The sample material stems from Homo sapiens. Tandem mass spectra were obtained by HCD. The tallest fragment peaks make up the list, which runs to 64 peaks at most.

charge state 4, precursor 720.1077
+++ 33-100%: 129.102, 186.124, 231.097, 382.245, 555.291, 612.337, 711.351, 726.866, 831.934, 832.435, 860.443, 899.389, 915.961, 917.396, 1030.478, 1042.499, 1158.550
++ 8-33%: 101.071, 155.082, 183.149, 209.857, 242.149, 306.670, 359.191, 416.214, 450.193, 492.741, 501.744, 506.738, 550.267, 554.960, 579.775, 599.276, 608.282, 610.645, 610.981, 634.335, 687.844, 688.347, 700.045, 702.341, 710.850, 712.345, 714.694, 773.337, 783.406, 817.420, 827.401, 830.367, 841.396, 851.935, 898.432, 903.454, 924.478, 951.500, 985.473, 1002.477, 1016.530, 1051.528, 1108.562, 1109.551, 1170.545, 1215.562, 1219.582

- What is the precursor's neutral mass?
  (m/z − 1.00728) × 4 = 2876.402 Da.

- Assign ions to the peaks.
  231.097  y2 +PD
359.191  y3 +K
416.214  y4 +G
612.337  y6 +PV
306.670  y6²⁺
903.454  y8 +YQ
1016.530  y9 +I
726.866  y13²⁺
783.406  y14²⁺ +I
831.934  y15²⁺ +P
554.960  y15³⁺
860.443  y16²⁺ +G
924.478  y17²⁺ +Q
773.337  b7
830.367  b8 +G
917.396  b9 +S
1030.478  b10 +L
1158.550  b11 +Q
579.775  b11²⁺
1215.562  b12 +G
608.282  b12²⁺
851.935  y16-NH3²⁺
915.961  y17-NH3²⁺
899.389  b9-H2O
450.193  b9-H2O²⁺
506.738  b10-H2O²⁺
599.276  b12-H2O²⁺
155.082  GP internal
186.124  GK internal
242.149  LQ internal
382.245  PVGK internal
101.071  immonium Q
555.291  y15³⁺ 13C
832.435  y15²⁺ 13C

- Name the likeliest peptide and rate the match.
  GSIDREDGSLQGPIGNQHIYQPVGKPD
Assignment confidence: firm
Next best: nothing close

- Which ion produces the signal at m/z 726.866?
  Assignment for m/z 726.866: y13²⁺, i.e. the last 13 residues (GNQHIYQPVGKPD), charge 2+.

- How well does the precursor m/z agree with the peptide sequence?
  Referenced to the computed m/z of 720.1086, the error is -1.3 ppm.

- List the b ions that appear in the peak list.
  b7, b8, b9, b10, b11 and b12.